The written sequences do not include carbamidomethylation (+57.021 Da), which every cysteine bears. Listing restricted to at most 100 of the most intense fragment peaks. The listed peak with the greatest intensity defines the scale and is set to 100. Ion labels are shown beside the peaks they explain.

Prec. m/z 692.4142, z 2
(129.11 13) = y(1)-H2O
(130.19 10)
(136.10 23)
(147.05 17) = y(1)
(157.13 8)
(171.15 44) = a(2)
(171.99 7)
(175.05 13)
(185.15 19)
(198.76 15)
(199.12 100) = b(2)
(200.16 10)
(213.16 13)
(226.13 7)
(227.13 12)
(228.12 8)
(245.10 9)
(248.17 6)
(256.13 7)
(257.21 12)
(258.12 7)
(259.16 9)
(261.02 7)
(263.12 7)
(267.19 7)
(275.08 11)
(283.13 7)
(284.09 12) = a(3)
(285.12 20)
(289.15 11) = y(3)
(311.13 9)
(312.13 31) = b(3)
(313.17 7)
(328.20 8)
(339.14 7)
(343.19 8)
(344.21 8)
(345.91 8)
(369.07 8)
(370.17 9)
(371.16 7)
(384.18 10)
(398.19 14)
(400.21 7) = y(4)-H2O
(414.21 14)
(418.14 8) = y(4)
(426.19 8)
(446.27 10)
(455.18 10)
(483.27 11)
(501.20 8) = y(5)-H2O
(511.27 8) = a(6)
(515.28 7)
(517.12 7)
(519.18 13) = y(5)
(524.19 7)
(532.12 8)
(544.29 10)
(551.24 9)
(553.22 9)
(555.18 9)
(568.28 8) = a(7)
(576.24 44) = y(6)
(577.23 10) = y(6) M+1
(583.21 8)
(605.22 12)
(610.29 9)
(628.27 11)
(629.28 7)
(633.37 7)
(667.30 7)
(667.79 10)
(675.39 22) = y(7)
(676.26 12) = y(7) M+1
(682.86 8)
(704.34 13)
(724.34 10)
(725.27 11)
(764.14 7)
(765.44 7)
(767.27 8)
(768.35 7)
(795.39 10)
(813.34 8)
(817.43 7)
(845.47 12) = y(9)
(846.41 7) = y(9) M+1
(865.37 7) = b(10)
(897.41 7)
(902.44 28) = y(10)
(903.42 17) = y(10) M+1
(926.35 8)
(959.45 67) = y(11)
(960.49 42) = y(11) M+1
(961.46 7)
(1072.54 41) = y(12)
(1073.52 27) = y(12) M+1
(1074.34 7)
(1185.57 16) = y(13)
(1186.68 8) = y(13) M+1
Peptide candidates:
1. VVILGGGIVGTEAAK (prob. 99%)
PTMs: none | Elemental formula: C62H110N16O19 | Mass error: +0.4 ppm | From protein: Alanine dehydrogenase (Tery_3174, Q10ZM3) | Species: Trichodesmium erythraeum | Residues whose order the peaks leave open: G7-I8

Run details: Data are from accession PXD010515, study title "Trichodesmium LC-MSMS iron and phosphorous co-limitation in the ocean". The sample under study is from Trichodesmium erythraeum IMS101. Recorded for this sample: strain: IMS101. Enzyme used for proteolysis: trypsin. For these measurements the instrument was Orbitrap Fusion. Fragment masses are of low resolution, good to about 0.5 m/z.